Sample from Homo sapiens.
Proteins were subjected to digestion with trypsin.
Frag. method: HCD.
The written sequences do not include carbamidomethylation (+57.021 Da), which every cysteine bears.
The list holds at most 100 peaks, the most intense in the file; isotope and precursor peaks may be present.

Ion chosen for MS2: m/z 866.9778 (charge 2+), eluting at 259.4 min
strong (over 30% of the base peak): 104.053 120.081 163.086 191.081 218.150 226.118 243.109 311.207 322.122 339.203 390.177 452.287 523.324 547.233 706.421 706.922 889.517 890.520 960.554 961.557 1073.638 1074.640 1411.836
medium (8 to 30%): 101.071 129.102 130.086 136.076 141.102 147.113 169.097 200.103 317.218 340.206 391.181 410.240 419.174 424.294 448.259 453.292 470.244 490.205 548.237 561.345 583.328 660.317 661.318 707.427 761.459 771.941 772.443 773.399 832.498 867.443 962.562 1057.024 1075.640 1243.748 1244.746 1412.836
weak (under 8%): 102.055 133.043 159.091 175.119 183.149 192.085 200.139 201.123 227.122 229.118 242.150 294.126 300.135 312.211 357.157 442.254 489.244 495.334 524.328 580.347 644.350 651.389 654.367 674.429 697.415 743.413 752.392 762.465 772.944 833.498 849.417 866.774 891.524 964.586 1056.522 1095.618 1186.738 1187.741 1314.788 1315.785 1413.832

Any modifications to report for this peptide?
Yes. What should be reported: carbamylation on the N-terminus.

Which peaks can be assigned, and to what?
147.113	y1+ +K
218.150	y2+ +A
317.218	y3+ +V
448.259	y4+ +M
561.345	y5+ +L
674.429	y6+ +L
761.459	y7+ +S
832.498	y8+ +A
889.517	y9+ +G
960.554	y10+ +A
1073.638	y11+ +I
1243.748	y13+ +GL
1314.788	y14+ +A
1411.836	y15+ +P
706.421	y15++
771.941	y16++ +M
191.081	b1+ +[+43.0058]-F
322.122	b2+ +M
419.174	b3+ +P
547.233	b5+ +AG
660.317	b6+ +L
773.399	b7+ +I
129.102	y1-H2O+
130.086	y1-NH3+
200.139	y2-H2O+
201.123	y2-NH3+
697.415	y15-H2O++
163.086	a1+
294.126	a2+
141.102	PA-CO internal
169.097	PA internal
200.103	AGA internal
226.118	PAG internal
242.150	AGL internal
339.203	PAGL internal
357.157	MPAG internal
452.287	PAGLI internal
523.324	PAGLIA internal
104.053	imm. M
120.081	imm. F
192.085	b1+ 13C
227.122	PAG internal 13C
340.206	PAGL internal 13C
453.292	PAGLI internal 13C
524.328	PAGLIA internal 13C
548.237	b5+ 13C
661.318	b6+ 13C
706.922	y15++ 13C
707.427	y15++ 13C2
762.465	y7+ 13C
772.443	y16++ 13C
772.944	y16++ 13C2
833.498	y8+ 13C
890.520	y9+ 13C
891.524	y9+ 13C2
961.557	y10+ 13C
962.562	y10+ 13C2
1074.640	y11+ 13C
1075.640	y11+ 13C2
1244.746	y13+ 13C
1315.785	y14+ 13C
1412.836	y15+ 13C
1413.832	y15+ 13C2

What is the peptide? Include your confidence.
1) [+43.0058]-FMPAGLIAGASLLMVAK: 0.99

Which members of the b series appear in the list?
b1, b2, b3, b5, b6 and b7.

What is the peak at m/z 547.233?
You are looking at b5+ at m/z 547.233, which corresponds to the first 5 residues (FMPAG), charge 1+.